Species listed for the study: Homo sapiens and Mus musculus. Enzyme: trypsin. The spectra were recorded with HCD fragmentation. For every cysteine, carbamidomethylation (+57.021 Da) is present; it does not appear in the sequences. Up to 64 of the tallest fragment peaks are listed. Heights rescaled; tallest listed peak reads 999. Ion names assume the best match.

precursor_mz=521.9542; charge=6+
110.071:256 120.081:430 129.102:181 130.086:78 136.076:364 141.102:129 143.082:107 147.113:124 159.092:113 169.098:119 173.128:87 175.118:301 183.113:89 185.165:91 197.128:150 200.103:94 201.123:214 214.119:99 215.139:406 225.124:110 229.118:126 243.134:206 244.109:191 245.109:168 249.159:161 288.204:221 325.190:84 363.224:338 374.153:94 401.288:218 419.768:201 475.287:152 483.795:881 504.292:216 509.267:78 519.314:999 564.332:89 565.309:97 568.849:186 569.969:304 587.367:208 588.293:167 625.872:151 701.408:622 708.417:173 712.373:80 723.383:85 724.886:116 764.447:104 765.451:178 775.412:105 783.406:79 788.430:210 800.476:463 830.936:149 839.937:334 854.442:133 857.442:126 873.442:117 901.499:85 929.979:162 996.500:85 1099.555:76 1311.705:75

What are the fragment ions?
110.07  imm(H)
175.12  y1
197.13  int(TI-18)
200.10  int(AQ)
201.12  a2
214.12  int(NV)
215.14  int(TI)
225.12  int(LE-18)
229.12  b2
243.13  int(LE)
363.22  y6^2
419.77  y7^2
475.29  y8-17^2
483.80  y8^2
519.31  y9^2
568.85  y10^2
625.87  y11^2
708.42  y6-17
724.89  b12^2
775.41  b13^2
830.94  b14-18^2
839.94  b14^2
857.44  b7
929.98  b16-18^2
1099.56  b9
1311.71  b11

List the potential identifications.
- LDLERETIELVHTEPTNVAQLPSRIPR [0.99]